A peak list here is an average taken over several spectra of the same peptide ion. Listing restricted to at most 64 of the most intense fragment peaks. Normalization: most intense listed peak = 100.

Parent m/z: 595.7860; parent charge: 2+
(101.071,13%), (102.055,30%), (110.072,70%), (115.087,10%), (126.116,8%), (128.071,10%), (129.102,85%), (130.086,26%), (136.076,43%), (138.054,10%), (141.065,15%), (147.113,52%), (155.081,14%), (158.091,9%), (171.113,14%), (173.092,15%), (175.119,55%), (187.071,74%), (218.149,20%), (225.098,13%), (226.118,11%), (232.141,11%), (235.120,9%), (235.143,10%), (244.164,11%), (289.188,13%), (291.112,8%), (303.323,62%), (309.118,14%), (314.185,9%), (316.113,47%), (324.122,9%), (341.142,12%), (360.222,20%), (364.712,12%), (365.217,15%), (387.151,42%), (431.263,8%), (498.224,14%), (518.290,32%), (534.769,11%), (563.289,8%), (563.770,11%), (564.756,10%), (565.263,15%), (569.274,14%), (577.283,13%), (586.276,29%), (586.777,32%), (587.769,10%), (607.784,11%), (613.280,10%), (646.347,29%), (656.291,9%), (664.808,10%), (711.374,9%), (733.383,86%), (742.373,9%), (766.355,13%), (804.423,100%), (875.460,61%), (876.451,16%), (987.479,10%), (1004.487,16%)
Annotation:
Q immonium	101.07
E immonium	102.06
y1-H2O	129.10
y1-NH3	130.09
y1	147.11
b2	187.07
y2	218.15
y3	289.19
b3	316.11
y4	360.22
b4	387.15
y5	431.26
y6	518.29
p-H2O^2	586.78
y7	646.35
y8	733.38
y9	804.42
y10	875.46
y10 isotope	876.45
y11-NH3	987.48
y11	1004.49
Candidate sequences:
  N(+0.98)AEAASQSAAAAK 0.99
Chemical formula: C47H79N15O21; Calculated monoisotopic mass: 1189.5575 Da

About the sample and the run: The sample material stems from Escherichia coli. The spectra were recorded with HCD fragmentation.